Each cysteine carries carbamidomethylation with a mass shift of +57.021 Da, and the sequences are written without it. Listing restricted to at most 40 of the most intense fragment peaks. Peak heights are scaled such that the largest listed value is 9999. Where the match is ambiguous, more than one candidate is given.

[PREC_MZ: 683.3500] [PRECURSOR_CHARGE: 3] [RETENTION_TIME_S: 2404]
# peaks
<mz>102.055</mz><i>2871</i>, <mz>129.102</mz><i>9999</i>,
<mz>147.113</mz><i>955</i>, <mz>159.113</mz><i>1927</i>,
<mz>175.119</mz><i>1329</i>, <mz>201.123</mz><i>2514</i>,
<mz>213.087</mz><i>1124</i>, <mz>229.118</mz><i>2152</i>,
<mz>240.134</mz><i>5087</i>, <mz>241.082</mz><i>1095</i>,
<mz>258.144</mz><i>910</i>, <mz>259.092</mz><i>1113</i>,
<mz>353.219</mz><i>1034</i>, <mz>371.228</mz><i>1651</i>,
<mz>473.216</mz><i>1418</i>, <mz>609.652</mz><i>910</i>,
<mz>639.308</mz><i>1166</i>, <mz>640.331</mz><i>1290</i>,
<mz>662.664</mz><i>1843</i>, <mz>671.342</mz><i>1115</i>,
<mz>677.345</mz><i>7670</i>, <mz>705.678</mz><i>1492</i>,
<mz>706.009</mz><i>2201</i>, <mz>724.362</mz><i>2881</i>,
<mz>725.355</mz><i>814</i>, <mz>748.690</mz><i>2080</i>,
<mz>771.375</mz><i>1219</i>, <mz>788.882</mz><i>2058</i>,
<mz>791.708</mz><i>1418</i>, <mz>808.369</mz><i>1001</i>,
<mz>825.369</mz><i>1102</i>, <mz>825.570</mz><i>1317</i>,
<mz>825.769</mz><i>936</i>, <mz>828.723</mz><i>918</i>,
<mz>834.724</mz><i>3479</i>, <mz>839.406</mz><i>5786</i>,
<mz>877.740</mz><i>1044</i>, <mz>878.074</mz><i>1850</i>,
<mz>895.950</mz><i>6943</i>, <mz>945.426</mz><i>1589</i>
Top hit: EKLTEGLGFKHDQESTTK (90%)
Mods: none
Calculated mass: 2047.0222 Da
Intensity explained: 61%
Order taken from the database: E1-K2, G6-L7, G8-K10, D12-T17
Explained peaks:
102.055,a1
129.102,y1-H2O
147.113,y1
240.134,b2-H2O
258.144,b2
353.219,b3-H2O
371.228,b3
473.216,y8 2+
639.308,y11 2+
640.331,b6-H2O
677.345,p-H2O 3+
724.362,y13 2+
788.882,y14 2+
808.369,y7
839.406,y15 2+
895.950,y16 2+
945.426,y8

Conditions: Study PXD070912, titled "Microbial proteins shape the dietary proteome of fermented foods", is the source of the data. Experimental condition: material: tempeh; extract: SDS lysate, S-Trap tryptic peptides. Cleavage enzyme: trypsin. Acquisition details: instrument Orbitrap Exploris 480, fragmentation HCD.